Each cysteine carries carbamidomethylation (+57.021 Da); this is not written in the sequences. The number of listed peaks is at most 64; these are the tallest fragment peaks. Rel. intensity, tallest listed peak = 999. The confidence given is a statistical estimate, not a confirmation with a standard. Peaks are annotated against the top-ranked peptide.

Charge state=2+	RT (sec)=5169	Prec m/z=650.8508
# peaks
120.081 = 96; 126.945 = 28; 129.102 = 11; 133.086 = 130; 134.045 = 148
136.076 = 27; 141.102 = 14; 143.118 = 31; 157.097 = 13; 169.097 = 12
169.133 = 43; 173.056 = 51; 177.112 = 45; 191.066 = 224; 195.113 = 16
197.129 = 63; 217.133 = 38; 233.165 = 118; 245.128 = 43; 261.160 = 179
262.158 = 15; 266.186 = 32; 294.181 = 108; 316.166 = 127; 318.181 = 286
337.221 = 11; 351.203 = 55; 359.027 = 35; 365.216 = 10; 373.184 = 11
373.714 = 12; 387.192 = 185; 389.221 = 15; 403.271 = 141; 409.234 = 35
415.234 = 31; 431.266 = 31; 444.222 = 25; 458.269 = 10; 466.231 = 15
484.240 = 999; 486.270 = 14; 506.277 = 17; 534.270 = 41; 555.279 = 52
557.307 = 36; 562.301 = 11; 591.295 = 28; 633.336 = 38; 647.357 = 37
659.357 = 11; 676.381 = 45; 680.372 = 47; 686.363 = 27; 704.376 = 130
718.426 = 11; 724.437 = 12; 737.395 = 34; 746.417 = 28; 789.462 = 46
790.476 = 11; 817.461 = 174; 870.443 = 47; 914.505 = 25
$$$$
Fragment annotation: y1 (134.045) | y2 (191.066) | y4 (387.192) | y5 (484.240) | y6 (555.279) | y9 (870.443) | b2 (261.160) | b3 (318.181) | b4 (431.266) | b7 (746.417) | b8 (817.461) | b9 (914.505) | y2-18 (173.056) | y5-18 (466.231) | a2 (233.165) | a4 (403.271) | a7 (718.426) | a8 (789.462) | int(VG-28) (129.102) | int(AP-28) (141.102) | int(VG) (157.097) | int(AP) (169.097) | int(PV-28) (169.133) | int(PP) (195.113) | int(PV) (197.129) | int(PF-28) (217.133) | int(PF) (245.128) | int(PPV) (294.181) | int(PFA) (316.166) | int(PPVG) (351.203) | int(APPV) (365.216) | int(GIPF) (415.234) | imm. F (120.081)
Candidates, best first:
- FLGIPFAAPPVGD, almost certain
Precursor error: +0.6 ppm | From protein: Carboxylic ester hydrolase (NLGN4X, A0A2B4SZ95) | Measured neutral mass: 1299.687 Da | Termini: one end was not made by the enzyme | Order not fixed by the main ion series: F1-L2, P5-A7, P10-V11

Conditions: Proteins were subjected to digestion with trypsin. Fragmented using HCD.